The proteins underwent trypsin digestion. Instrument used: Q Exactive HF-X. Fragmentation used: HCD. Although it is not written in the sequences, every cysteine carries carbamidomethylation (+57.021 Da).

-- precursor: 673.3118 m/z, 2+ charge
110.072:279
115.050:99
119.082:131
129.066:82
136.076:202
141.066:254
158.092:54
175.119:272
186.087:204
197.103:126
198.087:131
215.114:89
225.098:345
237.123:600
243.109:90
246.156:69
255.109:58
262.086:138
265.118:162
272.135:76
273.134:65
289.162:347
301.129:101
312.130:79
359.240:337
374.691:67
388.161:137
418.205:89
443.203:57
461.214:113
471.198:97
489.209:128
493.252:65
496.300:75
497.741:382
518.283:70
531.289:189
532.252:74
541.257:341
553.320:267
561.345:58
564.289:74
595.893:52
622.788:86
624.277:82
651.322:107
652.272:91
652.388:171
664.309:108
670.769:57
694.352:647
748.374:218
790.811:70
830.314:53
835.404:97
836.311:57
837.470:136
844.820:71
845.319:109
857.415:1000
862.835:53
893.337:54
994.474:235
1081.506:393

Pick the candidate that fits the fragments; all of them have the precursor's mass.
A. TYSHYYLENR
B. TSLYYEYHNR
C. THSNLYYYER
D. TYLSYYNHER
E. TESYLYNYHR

A
Matches (b and y ions) = 14 for A, 3 for B, 2 for C, 5 for D and 2 for E.

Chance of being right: 99%
Assigned peaks: 175.119 -> y1 | 289.162 -> y2 | 418.205 -> y3 | 531.289 -> y4 | 694.352 -> y5 | 857.415 -> y6 | 994.474 -> y7 | 497.741 -> y7++ | 1081.506 -> y8 | 541.257 -> y8++ | 622.788 -> y9++ | 265.118 -> b2 | 489.209 -> b4 | 652.272 -> b5 | 158.092 -> y1-NH3 | 272.135 -> y2-NH3 | 532.252 -> y8-H2O++ | 471.198 -> b4-H2O | 237.123 -> a2 | 461.214 -> a4 | 624.277 -> a5 | 664.309 -> p-H2O++ | 197.103 -> SH-CO internal | 225.098 -> SH internal | 273.134 -> HY-CO internal | 301.129 -> HY internal | 388.161 -> YSH internal | 110.072 -> imm H | 136.076 -> imm Y